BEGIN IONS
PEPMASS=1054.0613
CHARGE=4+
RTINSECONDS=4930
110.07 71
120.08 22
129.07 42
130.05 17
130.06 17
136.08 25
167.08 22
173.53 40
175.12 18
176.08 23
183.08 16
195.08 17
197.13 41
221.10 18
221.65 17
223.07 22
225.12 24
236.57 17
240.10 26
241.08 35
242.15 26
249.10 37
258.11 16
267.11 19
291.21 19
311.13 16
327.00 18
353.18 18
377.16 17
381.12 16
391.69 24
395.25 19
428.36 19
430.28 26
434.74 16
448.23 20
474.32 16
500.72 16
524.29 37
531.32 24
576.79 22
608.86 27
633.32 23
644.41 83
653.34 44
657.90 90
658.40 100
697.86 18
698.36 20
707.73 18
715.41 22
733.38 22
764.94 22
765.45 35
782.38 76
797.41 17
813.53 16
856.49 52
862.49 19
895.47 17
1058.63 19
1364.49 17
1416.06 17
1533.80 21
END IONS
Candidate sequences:
- (itraq4)-LHEEEIQELQAQIQEQHVQIDVDVSK(itraq4)PDLTAALR as its M+2 isotope (moderate)
- (itraq4)-LHEEEIQELQ(deam)AQIQEQHVQIDVDVSK(itraq4)PDLTAALR as its M+1 isotope (very weak)
Either deamidation, or the instrument picked a heavier isotope.
From protein: Vimentin (VIM, P08670)
Neutral mass: 4212.216 Da (M+2 peak)
Marked peaks for the leading candidate: y1 = 175.12; y4 = 430.28; y5 = 531.32; y6 = 644.41; y8 = 856.49; y11^2 = 657.90; y12^2 = 715.41; y13^2 = 764.94; y18^3 = 707.73; b2 = 395.25; b3 = 524.29; b4 = 653.34; b5 = 782.38; b5^2 = 391.69; b6 = 895.47; b6^2 = 448.23; b8^2 = 576.79; b9^2 = 633.32; internal QE-H2O = 240.10; internal IQ = 242.15; internal HE-H2O = 249.10; internal QE = 258.11; internal HE = 267.11; H immonium = 110.07; y11^2 isotope = 658.40; y13^2 isotope = 765.45

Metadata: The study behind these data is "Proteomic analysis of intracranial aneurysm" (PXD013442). Species of origin: Homo sapiens. Experimental condition: material: brain vessel tissue; groups in itraq mix: control and three intracranial aneurysm subgroups (pooled). Peptides were generated by digestion with trypsin. Acquired on LTQ Orbitrap with HCD.